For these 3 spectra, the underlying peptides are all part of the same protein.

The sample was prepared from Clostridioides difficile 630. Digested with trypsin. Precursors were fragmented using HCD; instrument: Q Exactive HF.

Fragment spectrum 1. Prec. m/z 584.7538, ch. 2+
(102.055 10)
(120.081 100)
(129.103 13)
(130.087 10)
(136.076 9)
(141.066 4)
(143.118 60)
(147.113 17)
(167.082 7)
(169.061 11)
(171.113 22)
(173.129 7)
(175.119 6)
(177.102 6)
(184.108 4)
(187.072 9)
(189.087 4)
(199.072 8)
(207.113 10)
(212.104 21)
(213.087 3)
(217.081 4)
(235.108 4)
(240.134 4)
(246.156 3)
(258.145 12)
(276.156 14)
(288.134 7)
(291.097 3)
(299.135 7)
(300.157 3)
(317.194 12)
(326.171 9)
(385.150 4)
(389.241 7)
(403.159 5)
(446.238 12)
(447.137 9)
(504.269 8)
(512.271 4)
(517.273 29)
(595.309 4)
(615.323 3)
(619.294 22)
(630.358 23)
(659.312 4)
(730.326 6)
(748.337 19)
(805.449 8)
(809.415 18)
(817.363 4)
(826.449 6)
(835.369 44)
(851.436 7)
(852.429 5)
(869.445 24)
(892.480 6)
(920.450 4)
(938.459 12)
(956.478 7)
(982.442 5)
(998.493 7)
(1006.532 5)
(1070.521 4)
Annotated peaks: 147.11 -> y1 +K, 276.16 -> y2 +E, 389.24 -> y3 +I, 504.27 -> y4 +D, 619.29 -> y5 +D, 748.34 -> y6 +E, 835.37 -> y7 +S, 982.44 -> y8 +F, 187.07 -> b2 +EG, 129.10 -> y1-H2O, 130.09 -> y1-NH3, 258.15 -> y2-H2O, 730.33 -> y6-H2O, 817.36 -> y7-H2O, 169.06 -> b2-H2O, 403.16 -> b4-H2O, 102.06 -> a1, 189.09 -> int SE-CO, 199.07 -> int SE-H2O, 207.11 -> int FS-CO, 217.08 -> int SE, 235.11 -> int FS, 447.14 -> int SEDD, 120.08 -> Imm-F
Top candidate: EGFSEDDIEK (0.99)

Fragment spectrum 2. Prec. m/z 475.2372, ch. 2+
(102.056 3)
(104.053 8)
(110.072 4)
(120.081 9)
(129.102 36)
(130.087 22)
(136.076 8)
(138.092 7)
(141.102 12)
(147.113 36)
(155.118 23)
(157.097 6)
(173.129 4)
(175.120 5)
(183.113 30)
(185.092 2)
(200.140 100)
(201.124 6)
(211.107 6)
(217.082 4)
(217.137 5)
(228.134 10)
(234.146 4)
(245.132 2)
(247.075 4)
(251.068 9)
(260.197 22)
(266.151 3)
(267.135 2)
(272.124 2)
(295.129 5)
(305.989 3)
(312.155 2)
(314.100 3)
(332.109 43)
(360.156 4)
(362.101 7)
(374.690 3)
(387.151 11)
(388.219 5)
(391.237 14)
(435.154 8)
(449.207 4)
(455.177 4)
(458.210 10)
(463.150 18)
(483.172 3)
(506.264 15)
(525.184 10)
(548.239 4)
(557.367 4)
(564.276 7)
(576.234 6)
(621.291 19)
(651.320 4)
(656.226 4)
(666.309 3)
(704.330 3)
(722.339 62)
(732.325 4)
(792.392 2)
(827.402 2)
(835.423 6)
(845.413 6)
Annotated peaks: 147.11 -> y1 +K, 260.20 -> y2 +I, 391.24 -> y3 +M, 506.26 -> y4 +D, 621.29 -> y5 +D, 722.34 -> y6 +T, 835.42 -> y7 +L, 228.13 -> b2 +NL, 129.10 -> y1-H2O, 130.09 -> y1-NH3, 704.33 -> y6-H2O, 211.11 -> b2-NH3, 312.16 -> b3-NH3, 200.14 -> a2, 217.08 -> int TD, 217.14 -> int MI-CO, 245.13 -> int MI, 247.08 -> int DM, 314.10 -> int TDD-H2O, 332.11 -> int TDD, 360.16 -> int DMI, 362.10 -> int DDM, 463.15 -> int TDDM, 104.05 -> Imm-M
Top candidate: NLTDDMIK (0.99)

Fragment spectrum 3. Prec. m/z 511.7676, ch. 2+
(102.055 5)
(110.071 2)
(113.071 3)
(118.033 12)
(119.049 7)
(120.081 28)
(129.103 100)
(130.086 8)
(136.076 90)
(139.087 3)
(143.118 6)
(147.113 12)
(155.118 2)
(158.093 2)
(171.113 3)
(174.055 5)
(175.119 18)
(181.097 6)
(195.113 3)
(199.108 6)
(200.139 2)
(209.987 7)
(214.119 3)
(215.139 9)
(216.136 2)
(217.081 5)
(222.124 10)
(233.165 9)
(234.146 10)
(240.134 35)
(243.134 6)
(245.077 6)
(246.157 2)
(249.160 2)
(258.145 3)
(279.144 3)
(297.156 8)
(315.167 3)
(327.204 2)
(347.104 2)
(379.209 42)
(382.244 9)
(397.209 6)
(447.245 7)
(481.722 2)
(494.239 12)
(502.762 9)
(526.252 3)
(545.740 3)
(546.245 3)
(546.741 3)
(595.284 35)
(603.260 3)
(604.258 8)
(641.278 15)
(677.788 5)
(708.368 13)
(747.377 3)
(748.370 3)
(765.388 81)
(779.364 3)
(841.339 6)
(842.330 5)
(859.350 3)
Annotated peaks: 175.12 -> y1 +R, 379.21 -> y3 +FG, 494.24 -> y4 +D, 595.28 -> y5 +T, 708.37 -> y6 +L, 765.39 -> y7 +G, 447.25 -> y8++ +K, 258.15 -> b2 +EK, 315.17 -> b3 +G, 158.09 -> y1-NH3, 747.38 -> y7-H2O, 748.37 -> y7-NH3, 240.13 -> b2-H2O, 297.16 -> b3-H2O, 102.06 -> a1, 502.76 -> p-H2O++, 143.12 -> int GL-CO, 171.11 -> int GL, 215.14 -> int LT, 217.08 -> int TD, 120.08 -> Imm-F
Top candidate: EKGLTDFGR (0.99)

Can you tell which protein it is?
Peptidase, M19 family (CD630_35700, Q181H2).

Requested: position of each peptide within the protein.
EKGLTDFGR (148-156), NLTDDMIK (206-213), EGFSEDDIEK (289-298).

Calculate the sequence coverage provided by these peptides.
27/312 residues (9%).